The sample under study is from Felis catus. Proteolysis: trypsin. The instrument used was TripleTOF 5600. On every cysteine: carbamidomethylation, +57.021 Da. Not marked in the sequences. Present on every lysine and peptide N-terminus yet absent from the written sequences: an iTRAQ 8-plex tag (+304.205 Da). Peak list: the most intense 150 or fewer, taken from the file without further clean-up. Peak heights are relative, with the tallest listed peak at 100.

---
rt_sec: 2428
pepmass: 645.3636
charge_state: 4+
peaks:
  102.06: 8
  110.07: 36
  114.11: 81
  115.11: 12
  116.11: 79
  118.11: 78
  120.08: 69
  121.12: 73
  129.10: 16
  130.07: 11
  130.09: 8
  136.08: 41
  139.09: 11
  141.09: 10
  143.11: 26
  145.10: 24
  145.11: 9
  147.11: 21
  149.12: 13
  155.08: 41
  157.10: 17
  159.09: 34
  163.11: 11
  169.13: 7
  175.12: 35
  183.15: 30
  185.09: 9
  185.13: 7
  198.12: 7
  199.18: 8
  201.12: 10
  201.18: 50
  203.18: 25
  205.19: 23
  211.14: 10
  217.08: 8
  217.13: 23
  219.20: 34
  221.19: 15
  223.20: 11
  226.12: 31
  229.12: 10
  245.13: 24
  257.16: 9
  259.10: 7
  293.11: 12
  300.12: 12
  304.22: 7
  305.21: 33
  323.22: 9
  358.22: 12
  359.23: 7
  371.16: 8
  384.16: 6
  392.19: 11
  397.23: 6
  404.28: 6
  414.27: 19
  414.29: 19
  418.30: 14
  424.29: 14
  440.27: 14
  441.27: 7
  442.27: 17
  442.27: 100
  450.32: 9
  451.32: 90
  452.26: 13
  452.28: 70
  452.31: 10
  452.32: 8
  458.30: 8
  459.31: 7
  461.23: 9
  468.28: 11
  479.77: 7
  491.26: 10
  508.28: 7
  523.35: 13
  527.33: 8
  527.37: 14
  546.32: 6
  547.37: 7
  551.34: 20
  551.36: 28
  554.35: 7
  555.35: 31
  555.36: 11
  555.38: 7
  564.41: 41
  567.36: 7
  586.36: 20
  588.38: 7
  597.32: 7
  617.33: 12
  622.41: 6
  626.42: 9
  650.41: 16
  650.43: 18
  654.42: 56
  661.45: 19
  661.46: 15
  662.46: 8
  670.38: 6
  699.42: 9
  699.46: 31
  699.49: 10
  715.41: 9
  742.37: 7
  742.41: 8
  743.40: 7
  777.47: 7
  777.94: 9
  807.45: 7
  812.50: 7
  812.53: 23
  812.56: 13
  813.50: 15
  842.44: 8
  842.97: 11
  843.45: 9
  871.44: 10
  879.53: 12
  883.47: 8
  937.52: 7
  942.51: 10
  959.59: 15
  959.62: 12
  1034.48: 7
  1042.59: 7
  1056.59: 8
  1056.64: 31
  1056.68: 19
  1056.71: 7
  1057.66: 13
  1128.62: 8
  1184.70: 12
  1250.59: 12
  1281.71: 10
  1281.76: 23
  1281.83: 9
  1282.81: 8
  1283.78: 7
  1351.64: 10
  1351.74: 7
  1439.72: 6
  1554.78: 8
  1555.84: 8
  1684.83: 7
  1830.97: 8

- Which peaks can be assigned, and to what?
  y1 451.32 | y2 564.41 | y3 661.46 | y11³⁺ 546.32 | y12²⁺ 883.47 | b1 452.28 | b2 551.36 | b3 650.41 | b5 942.51 | b10²⁺ 777.94 | b11²⁺ 842.44 | b12 1830.97 | y2-NH3 547.37 | a1 424.29 | a2 523.35 | a3 622.41 | immonium E 102.06 | immonium Y 136.08 | tag reporter 114.11 | tag reporter 115.11 | tag reporter 116.11 | tag reporter 118.11 | tag reporter 121.12 | y3 M+1 662.46

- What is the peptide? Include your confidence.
  FVVYEVLREDEFSPLK (0.99)

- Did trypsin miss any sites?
  1; cleavage was missed after R8.

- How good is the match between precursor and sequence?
  A theoretical m/z of 645.3649 puts the error at -2.0 ppm.

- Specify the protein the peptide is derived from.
  UDP-N-acetylglucosamine pyrophosphorylase 1 (UAP1, A0ABI7X729), residues 438 to 453.